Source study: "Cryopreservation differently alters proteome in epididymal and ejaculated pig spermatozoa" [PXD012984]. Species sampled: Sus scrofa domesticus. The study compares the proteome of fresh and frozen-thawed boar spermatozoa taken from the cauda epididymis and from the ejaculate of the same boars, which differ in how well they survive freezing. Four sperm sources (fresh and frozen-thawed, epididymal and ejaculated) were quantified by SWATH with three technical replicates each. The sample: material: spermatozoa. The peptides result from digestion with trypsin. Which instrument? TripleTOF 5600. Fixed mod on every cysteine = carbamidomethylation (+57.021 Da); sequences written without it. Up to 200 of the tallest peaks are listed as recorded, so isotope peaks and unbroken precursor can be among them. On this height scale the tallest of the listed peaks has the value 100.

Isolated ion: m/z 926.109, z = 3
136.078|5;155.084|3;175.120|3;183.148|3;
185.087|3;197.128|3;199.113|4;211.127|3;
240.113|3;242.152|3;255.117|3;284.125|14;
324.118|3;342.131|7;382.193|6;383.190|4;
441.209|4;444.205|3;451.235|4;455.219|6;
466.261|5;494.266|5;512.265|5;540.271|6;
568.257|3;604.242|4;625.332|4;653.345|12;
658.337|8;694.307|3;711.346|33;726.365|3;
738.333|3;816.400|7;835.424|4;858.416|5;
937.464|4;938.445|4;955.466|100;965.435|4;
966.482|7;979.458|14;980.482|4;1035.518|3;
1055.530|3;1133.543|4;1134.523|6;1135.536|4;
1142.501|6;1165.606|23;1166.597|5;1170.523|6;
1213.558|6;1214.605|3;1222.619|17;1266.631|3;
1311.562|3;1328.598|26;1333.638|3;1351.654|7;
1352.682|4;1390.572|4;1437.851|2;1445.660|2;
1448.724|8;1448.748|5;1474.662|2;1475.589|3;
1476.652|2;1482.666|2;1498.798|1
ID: ASPFHIYYYADPEGPLPFPYFER (prob. 0.99)
Mods: none; Formula: C137H178N28O35; Theoretical neutral mass: 2775.3009 Da; Matched intensity: 63%; Cleavages seen: 13 of 22; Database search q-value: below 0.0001; Observed mass: 2775.305 Da
Interpreted peaks: 136.078 [imm. Y], 175.120 [y1], 284.125 [int ADP], 324.118 [int DPE-H2O], 342.131 [int DPE], 451.235 [y3], 653.345 [b6], 658.337 [int PFHIY], 694.307 [y5-NH3], 711.346 [y5], 816.400 [b7], 858.416 [y6], 937.464 [y7-H2O], 938.445 [y7-NH3], 955.466 [y7], 979.458 [b8], 1165.606 [y9], 1213.558 [b10], 1222.619 [y10], 1328.598 [b11], 1333.638 [y11-H2O], 1351.654 [y11], 1448.724 [y12]